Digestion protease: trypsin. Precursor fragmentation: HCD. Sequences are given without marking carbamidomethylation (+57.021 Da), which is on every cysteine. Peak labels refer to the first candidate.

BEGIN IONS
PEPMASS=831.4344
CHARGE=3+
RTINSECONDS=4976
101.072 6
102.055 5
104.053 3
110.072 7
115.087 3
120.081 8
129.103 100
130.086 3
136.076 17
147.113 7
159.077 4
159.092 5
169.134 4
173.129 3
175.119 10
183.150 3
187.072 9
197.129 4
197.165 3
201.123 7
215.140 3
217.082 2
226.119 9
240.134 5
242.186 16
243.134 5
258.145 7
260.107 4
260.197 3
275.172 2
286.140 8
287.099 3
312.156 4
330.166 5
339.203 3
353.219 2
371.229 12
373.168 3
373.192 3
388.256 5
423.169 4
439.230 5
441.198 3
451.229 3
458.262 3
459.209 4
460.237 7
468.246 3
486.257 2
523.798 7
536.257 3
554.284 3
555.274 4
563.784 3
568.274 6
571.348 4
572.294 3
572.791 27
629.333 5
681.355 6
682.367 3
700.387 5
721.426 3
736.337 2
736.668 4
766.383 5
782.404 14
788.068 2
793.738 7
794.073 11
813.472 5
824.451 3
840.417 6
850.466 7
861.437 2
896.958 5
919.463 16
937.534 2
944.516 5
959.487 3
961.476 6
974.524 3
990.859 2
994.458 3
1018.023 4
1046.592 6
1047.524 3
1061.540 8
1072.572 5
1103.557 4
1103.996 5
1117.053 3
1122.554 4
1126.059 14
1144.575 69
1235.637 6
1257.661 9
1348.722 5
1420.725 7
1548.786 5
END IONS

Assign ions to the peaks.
[(101.072, "immonium Q"), (102.055, "immonium E"), (104.053, "immonium M"), (110.072, "immonium H"), (136.076, "immonium Y"), (173.129, "int SL-CO"), (175.119, "y1"), (197.129, "int TI-H2O"), (201.123, "int SL"), (215.140, "int TI"), (217.082, "int ES"), (226.119, "int PQ"), (240.134, "int KE-H2O"), (242.186, "b2"), (243.134, "int LE"), (258.145, "int KE"), (260.107, "int MQ"), (312.156, "int ESL-H2O"), (330.166, "int ESL"), (339.203, "int LPQ"), (353.219, "b3-H2O"), (371.229, "b3"), (373.192, "int LMQ"), (423.169, "int MQY"), (439.230, "y3"), (451.229, "y7-H2O(2+)"), (458.262, "b4"), (459.209, "int ESLE"), (460.237, "y7(2+)"), (536.257, "int LMQY"), (563.784, "y9-H2O(2+)"), (568.274, "y4"), (571.348, "b5"), (572.791, "y9(2+)"), (629.333, "y10(2+)"), (681.355, "y5"), (700.387, "b6"), (766.383, "y12-NH3(2+)"), (782.404, "y6"), (793.738, "y19(3+)"), (794.073, "y19(3+) 13C"), (813.472, "b7"), (840.417, "y13(2+)"), (896.958, "y14(2+)"), (919.463, "y7"), (944.516, "b8"), (961.476, "y15(2+)"), (1018.023, "y16(2+)"), (1047.524, "y8"), (1061.540, "y17(2+)"), (1072.572, "b9"), (1117.053, "y18-H2O(2+)"), (1126.059, "y18(2+)"), (1144.575, "y9"), (1235.637, "b10"), (1257.661, "y10"), (1348.722, "b11"), (1420.725, "y11"), (1548.786, "y12")]

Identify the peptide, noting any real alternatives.
IKESLELMQYLPQHTIETYR
Reliability: secure, 99%
Other candidates: none found